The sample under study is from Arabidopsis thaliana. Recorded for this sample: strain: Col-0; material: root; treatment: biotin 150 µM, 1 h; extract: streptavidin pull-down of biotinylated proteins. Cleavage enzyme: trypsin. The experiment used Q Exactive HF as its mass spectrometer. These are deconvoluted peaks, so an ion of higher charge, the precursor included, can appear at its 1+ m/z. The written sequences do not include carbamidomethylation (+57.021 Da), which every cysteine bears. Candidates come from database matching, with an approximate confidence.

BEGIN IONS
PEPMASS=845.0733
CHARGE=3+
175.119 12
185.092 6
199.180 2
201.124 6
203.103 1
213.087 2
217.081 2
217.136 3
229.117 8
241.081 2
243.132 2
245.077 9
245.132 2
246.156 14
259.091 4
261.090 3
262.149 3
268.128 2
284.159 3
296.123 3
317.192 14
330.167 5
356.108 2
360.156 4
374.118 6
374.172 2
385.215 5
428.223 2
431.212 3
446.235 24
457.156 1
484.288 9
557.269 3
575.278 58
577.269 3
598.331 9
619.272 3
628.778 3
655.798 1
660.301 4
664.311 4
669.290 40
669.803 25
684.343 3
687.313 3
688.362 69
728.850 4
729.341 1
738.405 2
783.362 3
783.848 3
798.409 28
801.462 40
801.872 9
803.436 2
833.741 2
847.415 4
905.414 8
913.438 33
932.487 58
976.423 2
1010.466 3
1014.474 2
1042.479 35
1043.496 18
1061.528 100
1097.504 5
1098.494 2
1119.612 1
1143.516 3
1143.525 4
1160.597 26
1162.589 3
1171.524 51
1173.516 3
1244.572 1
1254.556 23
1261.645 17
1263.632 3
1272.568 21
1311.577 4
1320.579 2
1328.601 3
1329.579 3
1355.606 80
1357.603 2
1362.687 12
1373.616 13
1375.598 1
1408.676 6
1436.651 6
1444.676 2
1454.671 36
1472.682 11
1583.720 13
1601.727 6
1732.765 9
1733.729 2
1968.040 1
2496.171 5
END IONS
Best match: RVEVNAEDEETTVEMILEEAAR
Conf.: 99%
Mods: none
Calculated mass: 2532.2014 Da
Intensity explained: 77%
Cleavages seen: 18 of 21
Order taken from the database: R1-E3, A6-E7
Peak identities:
175.119	y1+ +R
246.156	y2+ +A
317.192	y3+ +A
446.235	y4+ +E
575.278	y5+ +E
688.362	y6+ +L
932.487	y8+ +MI
1061.528	y9+ +E
1160.597	y10+ +V
1261.645	y11+ +T
1362.687	y12+ +T
385.215	b3+ +RVE
484.288	b4+ +V
598.331	b5+ +N
798.409	b7+ +AE
913.438	b8+ +D
1042.479	b9+ +E
1171.524	b10+ +E
1272.568	b11+ +T
1373.616	b12+ +T
687.313	b12++
1472.682	b13+ +V
1601.727	b14+ +E
1732.765	b15+ +M
428.223	y4-H2O+
557.269	y5-H2O+
1254.556	b11-H2O+
1355.606	b12-H2O+
1454.671	b13-H2O+
1583.720	b14-H2O+
1143.525	a10+
1244.572	a11+
185.092	TT-H2O internal
201.124	TV internal
203.103	TT internal
217.081	ED-CO internal
217.136	MI-CO internal
229.117	VE internal
241.081	EE-H2O internal
243.132	LE internal
245.077	ED internal
245.132	MI internal
259.091	EE internal
261.090	EM internal
330.167	TVE internal
356.108	EDE-H2O internal
360.156	VEM internal
374.118	EDE internal
374.172	EMI internal
431.212	ETTV internal